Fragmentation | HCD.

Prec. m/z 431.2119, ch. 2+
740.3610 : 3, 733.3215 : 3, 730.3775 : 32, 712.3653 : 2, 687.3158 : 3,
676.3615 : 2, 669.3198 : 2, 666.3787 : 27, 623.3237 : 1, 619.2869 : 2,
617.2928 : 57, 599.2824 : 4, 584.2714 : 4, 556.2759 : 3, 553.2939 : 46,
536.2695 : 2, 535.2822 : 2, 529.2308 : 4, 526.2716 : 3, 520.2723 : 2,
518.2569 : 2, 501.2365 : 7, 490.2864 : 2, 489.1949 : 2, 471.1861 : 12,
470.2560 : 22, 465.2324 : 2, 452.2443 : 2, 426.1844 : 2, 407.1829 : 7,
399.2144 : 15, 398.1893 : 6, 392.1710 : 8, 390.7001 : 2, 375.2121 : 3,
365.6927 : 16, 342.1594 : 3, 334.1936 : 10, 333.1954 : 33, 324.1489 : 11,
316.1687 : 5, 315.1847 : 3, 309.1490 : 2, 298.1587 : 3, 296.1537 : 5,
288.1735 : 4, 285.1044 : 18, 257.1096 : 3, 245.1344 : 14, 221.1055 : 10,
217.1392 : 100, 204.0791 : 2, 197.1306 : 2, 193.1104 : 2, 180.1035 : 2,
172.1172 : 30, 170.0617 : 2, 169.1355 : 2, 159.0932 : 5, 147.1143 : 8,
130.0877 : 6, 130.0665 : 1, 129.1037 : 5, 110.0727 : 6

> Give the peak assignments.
[(110.0727, "immonium H"), (129.1037, "y1-H2O"), (130.0877, "y1-NH3"), (147.1143, "y1"), (159.0932, "immonium W"), (217.1392, "a2"), (245.1344, "b2"), (257.1096, "int M(ox)H-CO"), (285.1044, "int M(ox)H"), (296.1537, "int HW-CO"), (309.1490, "y4^2+"), (315.1847, "y2-H2O"), (316.1687, "y2-NH3"), (324.1489, "int HW"), (333.1954, "y2"), (365.6927, "y5^2+"), (392.1710, "b3"), (398.1893, "int IM(ox)H"), (399.2144, "precursor-CH4SO^2+"), (452.2443, "y3-H2O"), (465.2324, "b4-CH4SO"), (470.2560, "y3"), (471.1861, "int M(ox)HW"), (501.2365, "a4"), (529.2308, "b4"), (553.2939, "y4-CH4SO"), (584.2714, "int IM(ox)HW"), (599.2824, "y4-H2O"), (617.2928, "y4"), (666.3787, "y5-CH4SO"), (730.3775, "y5")]

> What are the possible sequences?
#1 MIM(ox)HWK, very strong, 99%

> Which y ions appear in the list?
y1, y2, y3, y4 and y5.

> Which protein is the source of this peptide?
Transcription elongation factor A protein-like 1 (TCEAL1, Q15170), residues 145 to 150.

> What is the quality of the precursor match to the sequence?
Compared with the calculated m/z (431.2091), the error amounts to +6.4 ppm.

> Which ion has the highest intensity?
Ion a2 is the peak at m/z 217.1392: the first 2 residues (MI), charge 1+, minus CO.